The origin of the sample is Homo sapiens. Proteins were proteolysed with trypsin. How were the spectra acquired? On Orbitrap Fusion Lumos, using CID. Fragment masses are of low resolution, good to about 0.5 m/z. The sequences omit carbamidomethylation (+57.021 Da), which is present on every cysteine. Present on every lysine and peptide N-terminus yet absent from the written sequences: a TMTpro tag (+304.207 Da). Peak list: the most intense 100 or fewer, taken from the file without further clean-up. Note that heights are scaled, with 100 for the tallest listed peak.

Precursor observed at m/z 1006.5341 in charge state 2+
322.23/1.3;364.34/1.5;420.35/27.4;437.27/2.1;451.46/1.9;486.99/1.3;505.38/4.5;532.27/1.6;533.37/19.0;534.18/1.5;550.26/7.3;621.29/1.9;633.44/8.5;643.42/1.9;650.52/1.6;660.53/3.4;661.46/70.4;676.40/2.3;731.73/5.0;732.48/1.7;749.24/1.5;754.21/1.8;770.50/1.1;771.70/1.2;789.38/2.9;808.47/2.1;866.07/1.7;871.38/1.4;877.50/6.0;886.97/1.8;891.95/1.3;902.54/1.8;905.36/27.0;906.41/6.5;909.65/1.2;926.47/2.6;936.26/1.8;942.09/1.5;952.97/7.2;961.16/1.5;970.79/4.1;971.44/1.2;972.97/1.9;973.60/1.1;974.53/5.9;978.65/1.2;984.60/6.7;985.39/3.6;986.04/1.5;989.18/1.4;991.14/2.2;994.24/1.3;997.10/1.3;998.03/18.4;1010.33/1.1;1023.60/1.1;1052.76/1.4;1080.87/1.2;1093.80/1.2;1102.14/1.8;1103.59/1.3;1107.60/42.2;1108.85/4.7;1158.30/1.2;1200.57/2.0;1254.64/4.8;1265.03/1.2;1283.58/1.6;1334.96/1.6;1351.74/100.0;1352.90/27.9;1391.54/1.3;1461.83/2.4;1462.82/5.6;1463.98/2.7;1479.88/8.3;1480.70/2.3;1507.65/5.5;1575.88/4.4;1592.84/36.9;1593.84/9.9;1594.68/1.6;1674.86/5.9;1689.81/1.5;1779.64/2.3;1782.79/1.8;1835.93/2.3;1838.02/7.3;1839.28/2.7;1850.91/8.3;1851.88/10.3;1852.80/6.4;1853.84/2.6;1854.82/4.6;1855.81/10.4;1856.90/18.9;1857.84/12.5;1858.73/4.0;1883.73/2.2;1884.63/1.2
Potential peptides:
1. DLQPFPTCQALVYR [99%]
PTMs: only the fixed ones; Formula: C85[13C]7H143N21[15N]2O25S; Theoretical neutral mass: 2011.0522 Da; Matched intensity: 67%; Source protein: Ribosome biogenesis protein BOP1 (BOP1, Q14137); Location: 397-410; Stretches of unproven order: P6-A10
Fragment assignments: 420.35 (b1) | 437.27 (y3) | 505.38 (a2) | 533.37 (b2) | 534.18 (b2+i) | 550.26 (y4) | 633.44 (a3) | 661.46 (b3) | 676.40 (y11(2+)) | 877.50 (a5) | 905.36 (b5) | 906.41 (b5+i) | 974.53 (a6) | 984.60 (b6-18) | 1107.60 (y9) | 1254.64 (y10) | 1351.74 (y11) | 1352.90 (y11+i) | 1461.83 (y12-18) | 1462.82 (b10) | 1463.98 (b10+i) | 1479.88 (y12) | 1480.70 (y12+i) | 1592.84 (y13) | 1593.84 (y13+i) | 1674.86 (b12) | 1838.02 (b13)